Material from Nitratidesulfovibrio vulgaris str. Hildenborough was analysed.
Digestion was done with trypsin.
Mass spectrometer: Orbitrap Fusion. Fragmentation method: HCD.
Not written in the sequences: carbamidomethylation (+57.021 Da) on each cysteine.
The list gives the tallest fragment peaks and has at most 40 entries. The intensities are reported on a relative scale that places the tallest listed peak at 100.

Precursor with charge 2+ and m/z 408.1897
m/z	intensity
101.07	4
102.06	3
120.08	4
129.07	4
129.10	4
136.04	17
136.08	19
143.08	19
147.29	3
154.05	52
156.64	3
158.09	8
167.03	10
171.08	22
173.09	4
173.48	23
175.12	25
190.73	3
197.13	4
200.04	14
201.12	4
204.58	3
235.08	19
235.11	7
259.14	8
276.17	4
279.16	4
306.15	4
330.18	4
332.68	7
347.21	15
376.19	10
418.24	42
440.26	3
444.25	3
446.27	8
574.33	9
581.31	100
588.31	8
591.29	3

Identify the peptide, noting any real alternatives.
SM[Oxidation]YAATR - 0.99

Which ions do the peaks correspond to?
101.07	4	?
102.06	3	?
120.08	4	?
129.07	4	?
129.10	4	?
136.04	17	?
136.08	19	imm. Y
143.08	19	internal AA
147.29	3	?
154.05	52	?
156.64	3	?
158.09	8	y(1)-NH3
167.03	10	?
171.08	22	b(2)-CH4SO
173.09	4	internal AT
173.48	23	?
175.12	25	y(1)
190.73	3	?
197.13	4	?
200.04	14	?
201.12	4	?
204.58	3	?
235.08	19	b(2)
235.11	7	internal YA
259.14	8	y(2)-NH3
276.17	4	y(2)
279.16	4	?
306.15	4	internal YAA
330.18	4	y(3)-NH3
332.68	7	?
347.21	15	y(3)
376.19	10	parent-CH4SO++
418.24	42	y(4)
440.26	3	?
444.25	3	?
446.27	8	?
574.33	9	?
581.31	100	y(5)
588.31	8	?
591.29	3	?

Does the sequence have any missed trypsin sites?
Missed sites: 0.